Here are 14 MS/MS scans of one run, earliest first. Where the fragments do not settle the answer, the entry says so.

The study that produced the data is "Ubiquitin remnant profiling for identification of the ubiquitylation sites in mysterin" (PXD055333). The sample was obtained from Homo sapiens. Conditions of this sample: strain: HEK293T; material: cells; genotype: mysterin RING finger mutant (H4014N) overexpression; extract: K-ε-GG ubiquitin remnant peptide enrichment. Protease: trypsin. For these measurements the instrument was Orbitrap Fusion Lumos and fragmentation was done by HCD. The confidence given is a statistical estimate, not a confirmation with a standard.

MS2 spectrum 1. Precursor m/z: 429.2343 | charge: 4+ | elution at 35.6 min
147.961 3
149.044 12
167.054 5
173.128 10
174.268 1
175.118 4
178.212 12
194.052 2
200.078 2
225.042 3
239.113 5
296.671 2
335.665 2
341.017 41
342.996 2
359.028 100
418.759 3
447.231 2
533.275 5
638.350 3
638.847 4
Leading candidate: SITHHK(gg)LIHAASER
ID confidence: 0.90
Chemical formula: C73H120N26O22 | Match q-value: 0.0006
Explained peaks:
147.961 3 n/a
149.044 12 n/a
167.054 5 n/a
173.128 10 a(2)
174.268 1 n/a
175.118 4 y(1)
178.212 12 n/a
194.052 2 n/a
200.078 2 n/a
225.042 3 n/a
239.113 5 n/a
296.671 2 n/a
335.665 2 y(6)^2
341.017 41 n/a
342.996 2 n/a
359.028 100 n/a
418.759 3 n/a
447.231 2 n/a
533.275 5 y(5)
638.350 3 y(10)^2
638.847 4 y(10)^2 13C

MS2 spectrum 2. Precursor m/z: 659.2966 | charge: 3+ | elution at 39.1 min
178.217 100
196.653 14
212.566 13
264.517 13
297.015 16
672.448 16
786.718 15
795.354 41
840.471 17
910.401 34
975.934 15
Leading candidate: GVTEC(cam)YEC(cam)HPK(gg)PTQR
ID confidence: 0.60
Runners-up: something unlisted - 0.40
Explained peaks:
178.217 100 n/a
196.653 14 n/a
212.566 13 n/a
264.517 13 n/a
297.015 16 n/a
672.448 16 n/a
786.718 15 n/a
795.354 41 y(11)^2
840.471 17 y(6)
910.401 34 y(13)^2
975.934 15 n/a

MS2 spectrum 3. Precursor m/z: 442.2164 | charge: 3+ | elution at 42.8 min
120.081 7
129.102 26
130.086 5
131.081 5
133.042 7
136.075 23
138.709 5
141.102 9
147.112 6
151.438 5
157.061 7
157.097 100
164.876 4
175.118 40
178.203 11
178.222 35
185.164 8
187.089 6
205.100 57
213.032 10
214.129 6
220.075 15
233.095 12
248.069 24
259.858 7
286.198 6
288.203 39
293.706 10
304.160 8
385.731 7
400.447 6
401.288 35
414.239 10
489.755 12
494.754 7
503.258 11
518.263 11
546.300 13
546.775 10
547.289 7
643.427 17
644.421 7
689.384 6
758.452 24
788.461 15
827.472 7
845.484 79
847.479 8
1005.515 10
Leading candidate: TMSC(cam)SDK(gg)ILR
ID confidence: 0.99
Chemical formula: C52H93N17O19S2 | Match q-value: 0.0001
Explained peaks:
120.081 7 n/a
129.102 26 n/a
130.086 5 n/a
131.081 5 n/a
133.042 7 imm(C(cam))
136.075 23 n/a
138.709 5 n/a
141.102 9 n/a
147.112 6 n/a
151.438 5 n/a
157.061 7 n/a
157.097 100 n/a
164.876 4 n/a
175.118 40 y(1)
178.203 11 n/a
178.222 35 n/a
185.164 8 n/a
187.089 6 n/a
205.100 57 a(2)
213.032 10 n/a
214.129 6 n/a
220.075 15 internal SC(cam)-28
233.095 12 b(2)
248.069 24 internal SC(cam)
259.858 7 n/a
286.198 6 n/a
288.203 39 y(2)
293.706 10 n/a
304.160 8 n/a
385.731 7 n/a
400.447 6 n/a
401.288 35 y(3)
414.239 10 y(6)-18^2
489.755 12 n/a
494.754 7 y(7)-17^2
503.258 11 y(7)^2
518.263 11 n/a
546.300 13 n/a
546.775 10 y(8)^2
547.289 7 n/a
643.427 17 y(4)
644.421 7 n/a
689.384 6 n/a
758.452 24 y(5)
788.461 15 n/a
827.472 7 y(6)-18
845.484 79 y(6)
847.479 8 n/a
1005.515 10 y(7)

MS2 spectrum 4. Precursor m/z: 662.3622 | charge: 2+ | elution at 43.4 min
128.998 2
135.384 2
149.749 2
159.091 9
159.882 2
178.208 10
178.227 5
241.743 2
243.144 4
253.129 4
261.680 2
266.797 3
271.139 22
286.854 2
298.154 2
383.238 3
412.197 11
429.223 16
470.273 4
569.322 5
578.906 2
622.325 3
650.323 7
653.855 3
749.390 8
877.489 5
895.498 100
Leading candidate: WK(gg)PGSLASHVK
ID confidence: 0.90
Chemical formula: C60H94N18O16 | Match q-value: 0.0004
Explained peaks:
128.998 2 n/a
135.384 2 n/a
149.749 2 n/a
159.091 9 imm(W)
159.882 2 n/a
178.208 10 n/a
178.227 5 n/a
241.743 2 n/a
243.144 4 n/a
253.129 4 n/a
261.680 2 n/a
266.797 3 n/a
271.139 22 n/a
286.854 2 n/a
298.154 2 n/a
383.238 3 y(3)
412.197 11 b(2)-17
429.223 16 b(2)
470.273 4 y(4)
569.322 5 y(10)^2
578.906 2 n/a
622.325 3 n/a
650.323 7 n/a
653.855 3 n/a
749.390 8 n/a
877.489 5 y(9)-18
895.498 100 y(9)

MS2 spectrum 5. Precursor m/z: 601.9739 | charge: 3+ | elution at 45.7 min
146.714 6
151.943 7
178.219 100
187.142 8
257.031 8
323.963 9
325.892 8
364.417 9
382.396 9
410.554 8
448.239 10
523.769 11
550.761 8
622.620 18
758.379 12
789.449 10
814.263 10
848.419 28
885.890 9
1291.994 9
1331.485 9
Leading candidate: LTYHGVSPC(cam)K(gg)VTAEK
ID confidence: 0.60
Runners-up: something unlisted - 0.40
Explained peaks:
146.714 6 n/a
151.943 7 n/a
178.219 100 n/a
187.142 8 a(2)
257.031 8 n/a
323.963 9 n/a
325.892 8 n/a
364.417 9 n/a
382.396 9 n/a
410.554 8 n/a
448.239 10 y(4)
523.769 11 y(8)^2
550.761 8 n/a
622.620 18 n/a
758.379 12 b(7)
789.449 10 y(6)
814.263 10 n/a
848.419 28 n/a
885.890 9 n/a
1291.994 9 n/a
1331.485 9 n/a

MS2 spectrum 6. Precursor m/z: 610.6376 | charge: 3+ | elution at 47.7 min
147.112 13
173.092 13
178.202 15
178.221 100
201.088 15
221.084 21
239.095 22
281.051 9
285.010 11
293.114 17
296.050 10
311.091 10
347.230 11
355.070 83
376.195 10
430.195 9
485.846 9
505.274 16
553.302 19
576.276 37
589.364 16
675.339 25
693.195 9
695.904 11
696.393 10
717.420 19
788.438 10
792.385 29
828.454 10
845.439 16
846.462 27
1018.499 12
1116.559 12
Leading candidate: AEAAEK(gg)GDVGLVAENSR
ID confidence: 0.90
Chemical formula: C74H124N24O30 | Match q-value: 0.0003
Explained peaks:
147.112 13 n/a
173.092 13 a(2)
178.202 15 n/a
178.221 100 n/a
201.088 15 b(2)
221.084 21 n/a
239.095 22 n/a
281.051 9 n/a
285.010 11 n/a
293.114 17 n/a
296.050 10 n/a
311.091 10 n/a
347.230 11 n/a
355.070 83 n/a
376.195 10 y(3)
430.195 9 n/a
485.846 9 n/a
505.274 16 n/a
553.302 19 n/a
576.276 37 y(5)
589.364 16 n/a
675.339 25 y(6)
693.195 9 n/a
695.904 11 n/a
696.393 10 n/a
717.420 19 n/a
788.438 10 y(7)
792.385 29 n/a
828.454 10 n/a
845.439 16 y(8)
846.462 27 n/a
1018.499 12 n/a
1116.559 12 y(11)

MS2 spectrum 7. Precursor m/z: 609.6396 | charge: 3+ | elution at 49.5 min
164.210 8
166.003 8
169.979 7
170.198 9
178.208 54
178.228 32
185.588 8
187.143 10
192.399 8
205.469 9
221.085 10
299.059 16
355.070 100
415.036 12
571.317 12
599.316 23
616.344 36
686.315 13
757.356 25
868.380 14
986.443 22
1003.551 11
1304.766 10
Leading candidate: RAEELK(gg)TQANDYFK
ID confidence: 0.90
Chemical formula: C79H123N23O27 | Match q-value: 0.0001
Explained peaks:
164.210 8 n/a
166.003 8 n/a
169.979 7 n/a
170.198 9 n/a
178.208 54 n/a
178.228 32 n/a
185.588 8 n/a
187.143 10 n/a
192.399 8 n/a
205.469 9 n/a
221.085 10 n/a
299.059 16 n/a
355.070 100 n/a
415.036 12 n/a
571.317 12 a(5)
599.316 23 b(5)
616.344 36 n/a
686.315 13 y(5)
757.356 25 y(6)
868.380 14 y(7)-17
986.443 22 y(8)
1003.551 11 n/a
1304.766 10 n/a

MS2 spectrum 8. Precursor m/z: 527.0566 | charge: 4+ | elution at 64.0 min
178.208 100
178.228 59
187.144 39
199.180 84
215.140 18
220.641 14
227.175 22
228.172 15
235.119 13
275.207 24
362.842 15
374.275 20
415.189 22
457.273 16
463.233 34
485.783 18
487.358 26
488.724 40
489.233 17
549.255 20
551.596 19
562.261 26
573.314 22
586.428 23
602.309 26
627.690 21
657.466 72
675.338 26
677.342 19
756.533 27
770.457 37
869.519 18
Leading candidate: ILPHHQNTGGFFVAVLVKK
ID confidence: 0.90
Chemical formula: C100H157N27O23 | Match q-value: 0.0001
Explained peaks:
178.208 100 n/a
178.228 59 n/a
187.144 39 n/a
199.180 84 a(2)
215.140 18 n/a
220.641 14 n/a
227.175 22 b(2)
228.172 15 n/a
235.119 13 n/a
275.207 24 y(2)
362.842 15 n/a
374.275 20 y(3)
415.189 22 n/a
457.273 16 n/a
463.233 34 n/a
485.783 18 n/a
487.358 26 y(4)
488.724 40 n/a
489.233 17 n/a
549.255 20 n/a
551.596 19 n/a
562.261 26 n/a
573.314 22 n/a
586.428 23 y(5)
602.309 26 n/a
627.690 21 n/a
657.466 72 y(6)
675.338 26 b(12)^2
677.342 19 n/a
756.533 27 y(7)
770.457 37 n/a
869.519 18 n/a

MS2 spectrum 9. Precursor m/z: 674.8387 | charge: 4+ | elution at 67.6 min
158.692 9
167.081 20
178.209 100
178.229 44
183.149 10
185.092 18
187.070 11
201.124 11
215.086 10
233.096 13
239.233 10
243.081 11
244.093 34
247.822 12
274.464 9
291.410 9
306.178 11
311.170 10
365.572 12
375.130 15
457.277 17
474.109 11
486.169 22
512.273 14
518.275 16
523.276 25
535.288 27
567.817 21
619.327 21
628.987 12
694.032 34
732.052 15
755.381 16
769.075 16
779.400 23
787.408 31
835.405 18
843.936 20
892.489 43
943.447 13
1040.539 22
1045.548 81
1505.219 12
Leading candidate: EMDQLPVHSIK(gg)C(cam)VPLYHPYQK
ID confidence: 0.60
Runners-up: something unlisted - 0.40
Explained peaks:
158.692 9 n/a
167.081 20 n/a
178.209 100 n/a
178.229 44 n/a
183.149 10 n/a
185.092 18 n/a
187.070 11 n/a
201.124 11 n/a
215.086 10 n/a
233.096 13 a(2)
239.233 10 n/a
243.081 11 b(2)-18
244.093 34 n/a
247.822 12 n/a
274.464 9 n/a
291.410 9 n/a
306.178 11 n/a
311.170 10 n/a
365.572 12 n/a
375.130 15 internal MDQ
457.277 17 n/a
474.109 11 n/a
486.169 22 b(4)-18
512.273 14 n/a
518.275 16 n/a
523.276 25 y(8)^2
535.288 27 y(4)
567.817 21 n/a
619.327 21 n/a
628.987 12 n/a
694.032 34 y(16)^3
732.052 15 n/a
755.381 16 n/a
769.075 16 n/a
779.400 23 n/a
787.408 31 n/a
835.405 18 y(6)
843.936 20 n/a
892.489 43 n/a
943.447 13 n/a
1040.539 22 y(16)^2
1045.548 81 y(8)
1505.219 12 n/a

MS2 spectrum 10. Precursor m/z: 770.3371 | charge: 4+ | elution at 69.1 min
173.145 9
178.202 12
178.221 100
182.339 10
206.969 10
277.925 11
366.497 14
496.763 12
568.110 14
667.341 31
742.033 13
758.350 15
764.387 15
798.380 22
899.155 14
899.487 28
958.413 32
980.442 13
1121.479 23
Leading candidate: HADYIASYGSK(gg)KDDYEYC(cam)MSEYLR
ID confidence: 0.30
Runners-up: HADYIASYGSKK(gg)DDYEYC(cam)MSEYLR - 0.30; something unlisted - 0.40
Explained peaks (first sequence):
173.145 9 n/a
178.202 12 n/a
178.221 100 n/a
182.339 10 n/a
206.969 10 n/a
277.925 11 n/a
366.497 14 n/a
496.763 12 n/a
568.110 14 n/a
667.341 31 y(5)
742.033 13 n/a
758.350 15 b(7)
764.387 15 n/a
798.380 22 y(6)
899.155 14 n/a
899.487 28 n/a
958.413 32 y(7)
980.442 13 n/a
1121.479 23 y(8)

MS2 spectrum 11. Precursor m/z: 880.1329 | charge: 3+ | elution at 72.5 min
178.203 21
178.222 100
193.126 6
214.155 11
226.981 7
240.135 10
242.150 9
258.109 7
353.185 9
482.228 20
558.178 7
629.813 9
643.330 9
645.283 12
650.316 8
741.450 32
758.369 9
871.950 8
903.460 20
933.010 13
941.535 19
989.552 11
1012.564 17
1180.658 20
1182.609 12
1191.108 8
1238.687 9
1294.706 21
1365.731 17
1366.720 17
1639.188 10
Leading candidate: QLQEYLAQGK(gg)AGGPAAAEPLLAAEK
ID confidence: 0.90
Chemical formula: C116H188N32O38 | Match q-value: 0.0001
Explained peaks:
178.203 21 n/a
178.222 100 n/a
193.126 6 n/a
214.155 11 a(2)
226.981 7 n/a
240.135 10 internal PAA
242.150 9 b(2)
258.109 7 n/a
353.185 9 b(3)-17
482.228 20 b(4)-17
558.178 7 n/a
629.813 9 n/a
643.330 9 n/a
645.283 12 b(5)-17
650.316 8 n/a
741.450 32 y(7)
758.369 9 b(6)-17
871.950 8 n/a
903.460 20 n/a
933.010 13 n/a
941.535 19 y(9)
989.552 11 n/a
1012.564 17 y(10)
1180.658 20 y(12)
1182.609 12 n/a
1191.108 8 n/a
1238.687 9 n/a
1294.706 21 y(14)
1365.731 17 y(15)
1366.720 17 n/a
1639.188 10 n/a

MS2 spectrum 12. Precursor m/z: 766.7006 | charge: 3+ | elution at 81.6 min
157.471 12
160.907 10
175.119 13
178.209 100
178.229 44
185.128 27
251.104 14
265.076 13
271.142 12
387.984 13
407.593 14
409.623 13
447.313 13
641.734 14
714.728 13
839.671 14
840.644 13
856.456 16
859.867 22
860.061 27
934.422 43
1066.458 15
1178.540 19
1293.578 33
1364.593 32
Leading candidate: LAVTSYADIADLMDC(cam)GNK(gg)AR
ID confidence: 0.90
Chemical formula: C95H156N28O34S2 | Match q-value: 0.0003
Explained peaks:
157.471 12 n/a
160.907 10 n/a
175.119 13 y(1)
178.209 100 n/a
178.229 44 n/a
185.128 27 b(2)
251.104 14 n/a
265.076 13 n/a
271.142 12 n/a
387.984 13 n/a
407.593 14 n/a
409.623 13 n/a
447.313 13 n/a
641.734 14 n/a
714.728 13 n/a
839.671 14 n/a
840.644 13 n/a
856.456 16 n/a
859.867 22 n/a
860.061 27 n/a
934.422 43 y(7)
1066.458 15 n/a
1178.540 19 y(9)
1293.578 33 y(10)
1364.593 32 y(11)

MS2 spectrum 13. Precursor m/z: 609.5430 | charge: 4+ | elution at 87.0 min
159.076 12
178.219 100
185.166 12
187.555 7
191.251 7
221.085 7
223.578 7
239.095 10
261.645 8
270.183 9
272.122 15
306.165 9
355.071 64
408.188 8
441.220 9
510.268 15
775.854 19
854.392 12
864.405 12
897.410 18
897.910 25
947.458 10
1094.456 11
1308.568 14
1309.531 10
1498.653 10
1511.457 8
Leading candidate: SADGVIVSGVK(gg)DVDDFFEHER
ID confidence: 0.90
Chemical formula: C105H159N29O38 | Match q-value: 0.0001
Explained peaks:
159.076 12 b(2)
178.219 100 n/a
185.166 12 n/a
187.555 7 n/a
191.251 7 n/a
221.085 7 n/a
223.578 7 n/a
239.095 10 n/a
261.645 8 n/a
270.183 9 internal GVI
272.122 15 n/a
306.165 9 n/a
355.071 64 n/a
408.188 8 n/a
441.220 9 y(3)
510.268 15 n/a
775.854 19 y(11)^2
854.392 12 n/a
864.405 12 y(6)
897.410 18 y(14)^2
897.910 25 y(14)^2 13C
947.458 10 n/a
1094.456 11 y(8)
1308.568 14 y(10)
1309.531 10 n/a
1498.653 10 n/a
1511.457 8 n/a

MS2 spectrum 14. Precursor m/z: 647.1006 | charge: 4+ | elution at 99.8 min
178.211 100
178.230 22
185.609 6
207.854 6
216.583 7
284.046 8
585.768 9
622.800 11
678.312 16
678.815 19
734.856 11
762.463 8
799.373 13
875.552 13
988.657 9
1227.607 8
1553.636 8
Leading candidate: K(gg)PLHYAADC(cam)GQLEILEFLLLK
ID confidence: 0.90
Chemical formula: C119H189N29O33S | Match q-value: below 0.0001
Explained peaks:
178.211 100 n/a
178.230 22 n/a
185.609 6 n/a
207.854 6 n/a
216.583 7 n/a
284.046 8 n/a
585.768 9 b(9)^2
622.800 11 n/a
678.312 16 b(11)^2
678.815 19 b(11)^2 13C
734.856 11 b(12)^2
762.463 8 y(6)
799.373 13 b(13)^2
875.552 13 y(7)
988.657 9 y(8)
1227.607 8 n/a
1553.636 8 n/a